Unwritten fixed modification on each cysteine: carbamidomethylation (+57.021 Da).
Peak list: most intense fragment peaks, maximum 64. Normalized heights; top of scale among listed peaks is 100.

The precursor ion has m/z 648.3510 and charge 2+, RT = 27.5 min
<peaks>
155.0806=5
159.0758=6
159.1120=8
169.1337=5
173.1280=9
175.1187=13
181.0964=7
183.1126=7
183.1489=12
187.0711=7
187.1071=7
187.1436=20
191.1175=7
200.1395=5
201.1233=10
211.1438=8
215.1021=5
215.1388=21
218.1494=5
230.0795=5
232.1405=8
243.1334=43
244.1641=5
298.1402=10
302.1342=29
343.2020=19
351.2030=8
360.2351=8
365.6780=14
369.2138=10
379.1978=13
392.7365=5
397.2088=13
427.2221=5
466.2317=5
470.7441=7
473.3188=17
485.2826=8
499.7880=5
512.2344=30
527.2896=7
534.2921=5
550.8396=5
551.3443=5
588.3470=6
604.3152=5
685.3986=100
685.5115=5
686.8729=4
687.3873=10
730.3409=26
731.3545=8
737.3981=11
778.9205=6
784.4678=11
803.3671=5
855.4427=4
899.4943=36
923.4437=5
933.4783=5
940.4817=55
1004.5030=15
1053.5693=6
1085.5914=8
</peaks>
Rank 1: (-17.03)-QVSVDVPDIKGR (prob. 0.99)
PTMs: cyclisation to pyroglutamate on the N-terminus
Mass error: -0.5 ppm
Cleavages seen: 10 of 11
Annotation: 685.3986 = y6 | 899.4943 = y8 | 512.2344 = b5 | 302.1342 = internal SVD | 343.2020 = y6²⁺ | 473.3188 = y4 | 379.1978 = b4-H2O | 175.1187 = y1 | 397.2088 = b4 | 784.4678 = y7 | 369.2138 = a4 | 298.1402 = b3 | 360.2351 = y3 | 232.1405 = y2 | 1085.5914 = y10 | 183.1126 = a2 | 588.3470 = y5 | 392.7365 = y7²⁺ | 499.7880 = y9²⁺ | 534.2921 = y10-H2O²⁺

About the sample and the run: This sample is of Nicotiana benthamiana origin. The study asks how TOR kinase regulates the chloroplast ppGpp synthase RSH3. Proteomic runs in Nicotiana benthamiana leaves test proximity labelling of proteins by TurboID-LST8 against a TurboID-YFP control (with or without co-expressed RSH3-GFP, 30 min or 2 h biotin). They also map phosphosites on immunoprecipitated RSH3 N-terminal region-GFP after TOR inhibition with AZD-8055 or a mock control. Sample details: material: leaf. The protein sample was treated with trypsin for digestion. Fragmentation was carried out by HCD, with Q Exactive as the instrument.